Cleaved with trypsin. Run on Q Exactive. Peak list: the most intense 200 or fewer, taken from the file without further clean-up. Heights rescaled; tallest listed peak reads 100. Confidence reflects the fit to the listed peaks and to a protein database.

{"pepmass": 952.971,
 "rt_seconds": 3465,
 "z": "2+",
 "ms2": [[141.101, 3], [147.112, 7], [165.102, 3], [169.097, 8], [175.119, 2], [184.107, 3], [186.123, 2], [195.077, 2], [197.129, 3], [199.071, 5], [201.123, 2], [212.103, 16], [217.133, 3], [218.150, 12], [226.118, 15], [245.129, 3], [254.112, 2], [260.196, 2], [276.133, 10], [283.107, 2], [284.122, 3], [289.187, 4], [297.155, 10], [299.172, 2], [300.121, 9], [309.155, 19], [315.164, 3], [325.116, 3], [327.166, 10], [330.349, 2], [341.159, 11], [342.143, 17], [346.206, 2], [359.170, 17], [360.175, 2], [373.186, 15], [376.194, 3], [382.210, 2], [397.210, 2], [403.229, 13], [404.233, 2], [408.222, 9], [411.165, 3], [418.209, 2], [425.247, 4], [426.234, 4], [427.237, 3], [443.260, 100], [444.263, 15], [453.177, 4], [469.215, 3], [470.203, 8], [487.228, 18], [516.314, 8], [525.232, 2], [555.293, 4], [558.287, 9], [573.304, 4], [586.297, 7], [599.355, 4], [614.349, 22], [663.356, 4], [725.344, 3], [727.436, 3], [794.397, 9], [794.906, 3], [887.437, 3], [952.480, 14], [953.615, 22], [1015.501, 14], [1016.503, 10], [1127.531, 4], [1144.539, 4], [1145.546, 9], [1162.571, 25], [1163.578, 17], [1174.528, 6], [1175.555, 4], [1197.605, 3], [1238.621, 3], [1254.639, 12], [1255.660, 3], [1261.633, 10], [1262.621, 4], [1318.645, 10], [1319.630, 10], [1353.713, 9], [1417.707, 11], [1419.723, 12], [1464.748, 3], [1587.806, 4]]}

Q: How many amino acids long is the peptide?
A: Residues: 20.

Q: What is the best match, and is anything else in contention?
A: DTTPAGTVFGAETVDPGAAK, probability 90%

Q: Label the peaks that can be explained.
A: 443.260 [y_5], 1162.571 [y_12], 1163.578 [y_12 iso1], 444.263 [y_5 iso1], 226.118 [internal-PAG], 1015.501 [y_11], 1419.723 [y_15], 218.150 [y_2], 297.155 [internal-PGAA], 1016.503 [y_11 iso1], 276.133 [internal-FGA], 327.166 [internal-TPAG], 1261.633 [y_13], 558.287 [y_6], 300.121 [b_3-H2O], 794.397 [y_17²⁺], 1145.546 [y_12-NH3], 147.112 [y_1], 199.071 [b_2-H2O], 573.304 [internal-PAGTVF], 289.187 [y_3], 1587.806 [y_17], 426.234 [y_5-NH3], 725.344 [b_8-H2O], 887.437 [y_9], 346.206 [y_4], 525.232 [b_6-H2O], 201.123 [y_2-NH3]